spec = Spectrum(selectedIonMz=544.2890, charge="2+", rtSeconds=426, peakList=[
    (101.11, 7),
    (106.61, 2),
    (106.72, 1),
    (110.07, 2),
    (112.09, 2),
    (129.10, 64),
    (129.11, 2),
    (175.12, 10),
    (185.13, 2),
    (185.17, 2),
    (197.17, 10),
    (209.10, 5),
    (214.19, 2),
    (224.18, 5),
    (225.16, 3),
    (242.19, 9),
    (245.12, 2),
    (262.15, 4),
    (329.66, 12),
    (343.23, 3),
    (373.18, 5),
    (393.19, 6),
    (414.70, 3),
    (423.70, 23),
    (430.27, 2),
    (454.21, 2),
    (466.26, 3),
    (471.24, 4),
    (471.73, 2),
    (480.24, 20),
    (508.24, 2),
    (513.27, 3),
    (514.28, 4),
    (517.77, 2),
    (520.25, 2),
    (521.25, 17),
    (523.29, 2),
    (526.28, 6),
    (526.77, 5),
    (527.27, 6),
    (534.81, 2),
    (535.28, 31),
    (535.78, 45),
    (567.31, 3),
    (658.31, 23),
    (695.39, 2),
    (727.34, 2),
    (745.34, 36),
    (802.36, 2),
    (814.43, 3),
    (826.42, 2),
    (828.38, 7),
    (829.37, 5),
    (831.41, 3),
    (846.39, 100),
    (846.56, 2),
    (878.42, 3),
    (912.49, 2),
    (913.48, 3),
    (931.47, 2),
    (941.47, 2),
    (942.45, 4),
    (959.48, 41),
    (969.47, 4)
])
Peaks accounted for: 101.11 is a1 | 110.07 is immonium H | 112.09 is immonium R-NH3 | 129.11 is immonium R | 175.12 is y1 | 214.19 is a2 | 224.18 is b2-H2O | 225.16 is b2-NH3 | 242.19 is b2 | 245.12 is y2-NH3 | 262.15 is y2 | 329.66 is y5 2+ | 343.23 is b3 | 373.18 is y6 2+ | 393.19 is y3 | 414.70 is y7-H2O 2+ | 423.70 is y7 2+ | 430.27 is b4 | 471.24 is y8-H2O 2+ | 471.73 is y8-NH3 2+ | 480.24 is y8 2+ | 521.25 is y4 | 535.28 is prec-H2O 2+ | 535.78 is prec-NH3 2+ | 658.31 is y5 | 695.39 is b6 | 727.34 is y6-H2O | 745.34 is y6 | 828.38 is y7-H2O | 829.37 is y7-NH3 | 846.39 is y7 | 941.47 is y8-H2O | 942.45 is y8-NH3 | 959.48 is y8
Proposed peptides: {"KLTSHQMSR": "very strong"}
Modified residues: none
Molecular formula: C44H78N16O14S
Calculated monoisotopic mass: 1086.5604 Da
Precursor mass error: +2.8 ppm
Matched intensity: 75%
From protein: Histidine kinase (C3Y92_19755, A0A4V0YRC8)
Protein positions: 204-212

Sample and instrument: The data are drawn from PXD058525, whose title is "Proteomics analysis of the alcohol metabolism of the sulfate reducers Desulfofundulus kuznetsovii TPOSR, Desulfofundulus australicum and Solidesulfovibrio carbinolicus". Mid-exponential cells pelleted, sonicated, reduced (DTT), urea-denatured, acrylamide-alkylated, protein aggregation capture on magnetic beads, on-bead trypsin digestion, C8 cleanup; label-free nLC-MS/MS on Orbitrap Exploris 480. The sample: material: cells; genotype: wild type; treatment: electron donor: methanol; dose: 20 mM; medium: sulfate basal medium with cobalt and vitamin B12; time: mid-exponential phase. Enzymatic digestion was performed using trypsin. Spectra were recorded on Orbitrap Exploris 480 using HCD fragmentation.